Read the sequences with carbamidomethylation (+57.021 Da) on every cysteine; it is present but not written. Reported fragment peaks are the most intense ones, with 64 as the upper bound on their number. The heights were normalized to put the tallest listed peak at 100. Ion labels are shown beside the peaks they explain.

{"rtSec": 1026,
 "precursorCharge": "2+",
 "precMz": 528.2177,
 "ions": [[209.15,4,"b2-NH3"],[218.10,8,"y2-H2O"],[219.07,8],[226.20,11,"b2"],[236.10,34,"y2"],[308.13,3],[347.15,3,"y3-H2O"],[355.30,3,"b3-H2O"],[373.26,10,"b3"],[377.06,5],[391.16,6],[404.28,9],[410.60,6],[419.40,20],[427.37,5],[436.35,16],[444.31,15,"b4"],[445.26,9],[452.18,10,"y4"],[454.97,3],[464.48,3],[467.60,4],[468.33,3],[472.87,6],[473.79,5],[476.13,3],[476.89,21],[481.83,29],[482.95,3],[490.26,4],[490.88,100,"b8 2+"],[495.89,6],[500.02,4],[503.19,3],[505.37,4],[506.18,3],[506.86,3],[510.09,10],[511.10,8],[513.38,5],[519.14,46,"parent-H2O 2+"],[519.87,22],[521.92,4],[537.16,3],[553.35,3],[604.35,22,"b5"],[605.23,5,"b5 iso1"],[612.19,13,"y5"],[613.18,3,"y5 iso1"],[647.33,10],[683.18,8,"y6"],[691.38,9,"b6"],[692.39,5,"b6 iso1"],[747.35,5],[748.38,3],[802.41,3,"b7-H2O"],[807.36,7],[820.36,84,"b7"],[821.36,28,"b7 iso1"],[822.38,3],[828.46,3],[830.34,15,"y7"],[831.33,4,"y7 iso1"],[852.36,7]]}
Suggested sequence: KPFACSECG
Confidence: 0.99
Elemental formula: C43H66N12O15S2 | Mass error: -0.3 ppm | Share of listed intensity explained: 61% | Bonds covered: 7 of 8 | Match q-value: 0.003

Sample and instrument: Recorded for this sample: run type: standard; material: synthetic tryptic peptide pool. Spectra from Orbitrap Fusion ETD, fragmentation method CID. Fragment masses are of low resolution, good to about 0.5 m/z. The sample consists of synthetic peptides.